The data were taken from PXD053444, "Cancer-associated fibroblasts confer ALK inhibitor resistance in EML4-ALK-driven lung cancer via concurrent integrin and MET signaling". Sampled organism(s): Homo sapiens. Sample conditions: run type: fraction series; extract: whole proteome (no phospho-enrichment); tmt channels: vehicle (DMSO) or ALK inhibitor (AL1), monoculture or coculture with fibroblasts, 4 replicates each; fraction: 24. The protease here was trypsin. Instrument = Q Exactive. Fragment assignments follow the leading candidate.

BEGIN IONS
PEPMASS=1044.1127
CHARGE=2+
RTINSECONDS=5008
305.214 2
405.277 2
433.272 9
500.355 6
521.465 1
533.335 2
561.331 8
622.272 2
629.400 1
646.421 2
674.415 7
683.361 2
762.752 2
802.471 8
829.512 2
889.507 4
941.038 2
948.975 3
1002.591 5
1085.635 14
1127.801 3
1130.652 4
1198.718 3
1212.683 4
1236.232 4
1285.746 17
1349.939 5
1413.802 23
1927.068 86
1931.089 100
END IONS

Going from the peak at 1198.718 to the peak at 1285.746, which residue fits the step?
The step is 87.028; serine (S) has residue mass 87.032 and matches it.

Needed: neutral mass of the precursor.
Subtract 1.00728 from the m/z and multiply the result by 2: 2086.211 Da.

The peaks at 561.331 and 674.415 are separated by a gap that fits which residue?
Taking the difference yields 113.084, in agreement with leucine or isoleucine (L/I), residue mass 113.084.

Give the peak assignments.
500.355: y4+; 629.400: y5+ +E; 829.512: y7+ +SI; 1085.635: y9+ +QQ; 1198.718: y10+ +I; 1285.746: y11+ +S; 1413.802: y12+ +Q; 433.272: b1+ +[+304.2071]-Q; 561.331: b2+ +Q; 674.415: b3+ +I; 802.471: b4+ +Q; 889.507: b5+ +S; 1002.591: b6+ +I; 1130.652: b7+ +Q; 405.277: a1+; 533.335: a2+; 646.421: a3+; 305.214: whole tag

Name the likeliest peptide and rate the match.
[+304.2071]-QQIQSIQQSIERLLV (prob. 0.99)

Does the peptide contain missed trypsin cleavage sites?
1 skipped, after R12.

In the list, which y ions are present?
y4, y5, y7, y9, y10, y11 and y12.

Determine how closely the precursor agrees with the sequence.
Taking 1044.1108 as the calculated m/z, the error equals +1.8 ppm.